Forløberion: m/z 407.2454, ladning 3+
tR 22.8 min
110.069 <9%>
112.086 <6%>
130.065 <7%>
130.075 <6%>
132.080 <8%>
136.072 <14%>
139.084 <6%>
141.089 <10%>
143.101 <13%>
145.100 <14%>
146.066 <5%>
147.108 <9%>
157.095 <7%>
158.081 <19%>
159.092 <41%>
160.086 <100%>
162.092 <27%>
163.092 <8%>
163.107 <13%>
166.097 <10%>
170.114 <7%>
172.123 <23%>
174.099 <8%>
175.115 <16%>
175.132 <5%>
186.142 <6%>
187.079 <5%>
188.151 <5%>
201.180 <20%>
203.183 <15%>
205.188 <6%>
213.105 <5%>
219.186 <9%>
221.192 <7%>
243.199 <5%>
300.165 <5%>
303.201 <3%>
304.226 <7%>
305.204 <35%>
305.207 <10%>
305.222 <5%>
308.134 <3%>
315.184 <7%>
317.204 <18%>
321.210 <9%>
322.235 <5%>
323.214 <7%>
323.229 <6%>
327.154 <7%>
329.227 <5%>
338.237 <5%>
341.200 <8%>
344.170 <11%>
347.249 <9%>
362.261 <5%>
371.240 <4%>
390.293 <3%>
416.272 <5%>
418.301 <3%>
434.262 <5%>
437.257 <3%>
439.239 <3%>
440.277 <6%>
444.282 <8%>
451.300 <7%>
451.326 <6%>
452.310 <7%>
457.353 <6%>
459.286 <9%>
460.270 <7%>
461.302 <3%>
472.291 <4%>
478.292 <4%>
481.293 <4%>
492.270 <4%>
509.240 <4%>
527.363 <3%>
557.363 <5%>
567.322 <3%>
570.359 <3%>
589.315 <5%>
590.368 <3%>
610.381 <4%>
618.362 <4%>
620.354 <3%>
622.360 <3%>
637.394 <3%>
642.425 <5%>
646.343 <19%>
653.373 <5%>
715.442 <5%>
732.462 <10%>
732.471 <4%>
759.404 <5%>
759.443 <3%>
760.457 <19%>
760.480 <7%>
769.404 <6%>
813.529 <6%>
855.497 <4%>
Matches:
1. (+304.21)-RLGEVWR (90%)
PTMs: an iTRAQ 8-plex tag on the N-terminus; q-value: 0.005; Organism: Mus musculus
Assigned peaks:
imm. W: 159.092
y2-NH3: 344.170
y3: 460.270
b2-NH3: 557.363
y4: 589.315
y5: 646.343
a4: 732.471
y6: 759.404
b4: 760.457

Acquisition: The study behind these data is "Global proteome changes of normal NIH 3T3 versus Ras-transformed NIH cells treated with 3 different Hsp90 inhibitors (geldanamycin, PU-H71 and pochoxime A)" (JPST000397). The sample was sourced from Mus musculus. The sample: material: cultured fibroblast cells; time: 24 h treatment; medium: DMEM with 10% fetal bovine serum; mixed in run: normal NIH-3T3 and Ras-transformed NIH-3T3 cells treated with vehicle (DMSO), geldanamycin, PU-H71 or pochoxime A. Digestion protease: trypsin. Spectrometer: TripleTOF 5600.